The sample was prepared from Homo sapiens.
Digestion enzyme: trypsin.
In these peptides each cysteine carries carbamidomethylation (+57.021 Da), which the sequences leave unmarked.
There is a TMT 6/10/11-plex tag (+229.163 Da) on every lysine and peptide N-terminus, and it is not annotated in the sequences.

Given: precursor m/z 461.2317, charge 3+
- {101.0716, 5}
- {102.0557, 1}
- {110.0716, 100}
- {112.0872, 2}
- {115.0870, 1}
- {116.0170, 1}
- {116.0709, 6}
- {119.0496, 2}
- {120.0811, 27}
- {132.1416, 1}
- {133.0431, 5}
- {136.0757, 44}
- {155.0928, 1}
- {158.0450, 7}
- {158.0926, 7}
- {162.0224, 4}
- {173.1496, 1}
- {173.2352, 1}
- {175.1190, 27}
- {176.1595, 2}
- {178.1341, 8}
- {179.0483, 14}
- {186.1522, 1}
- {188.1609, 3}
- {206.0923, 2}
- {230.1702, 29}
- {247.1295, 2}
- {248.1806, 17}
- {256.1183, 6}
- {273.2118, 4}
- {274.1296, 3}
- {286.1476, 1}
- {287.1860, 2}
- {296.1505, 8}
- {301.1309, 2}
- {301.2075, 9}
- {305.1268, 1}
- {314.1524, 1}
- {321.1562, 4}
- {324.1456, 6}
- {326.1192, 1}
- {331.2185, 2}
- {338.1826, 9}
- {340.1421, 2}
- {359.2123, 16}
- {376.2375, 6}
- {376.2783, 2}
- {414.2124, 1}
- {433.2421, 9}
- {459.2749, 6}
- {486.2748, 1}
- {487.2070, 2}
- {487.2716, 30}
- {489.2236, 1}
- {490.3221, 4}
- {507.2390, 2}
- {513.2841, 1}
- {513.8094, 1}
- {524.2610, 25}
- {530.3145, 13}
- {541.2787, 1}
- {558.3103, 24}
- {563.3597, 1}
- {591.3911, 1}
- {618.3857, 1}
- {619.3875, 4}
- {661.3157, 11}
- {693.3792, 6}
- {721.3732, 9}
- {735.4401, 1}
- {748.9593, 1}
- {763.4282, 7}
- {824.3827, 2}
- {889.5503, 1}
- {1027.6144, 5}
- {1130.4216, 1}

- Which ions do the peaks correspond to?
  175.1190 y1; 338.1826 y2; 524.2610 y3; 661.3157 y4; 824.3827 y5; 359.2123 b1; 487.2716 b2; 558.3103 b3; 721.3732 b4; 158.0926 y1-17; 321.1562 y2-17; 507.2390 y3-17; 541.2787 b3-17; 331.2185 a1; 459.2749 a2; 530.3145 a3; 693.3792 a4; 296.1505 int(HW-28); 301.1309 int(YH); 324.1456 int(HW); 487.2070 int(YHW); 101.0716 Imm-Q; 102.0557 Imm-E; 110.0716 Imm-H; 112.0872 Imm-R-17; 136.0757 Imm-Y; 230.1702 intact tag

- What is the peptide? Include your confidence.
    EQAYHWYR | secure

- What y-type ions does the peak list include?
  y1, y2, y3, y4 and y5.

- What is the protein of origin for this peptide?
  Mitogen-activated protein kinase kinase kinase 6 (MAP3K6, O95382), residues 376 to 383.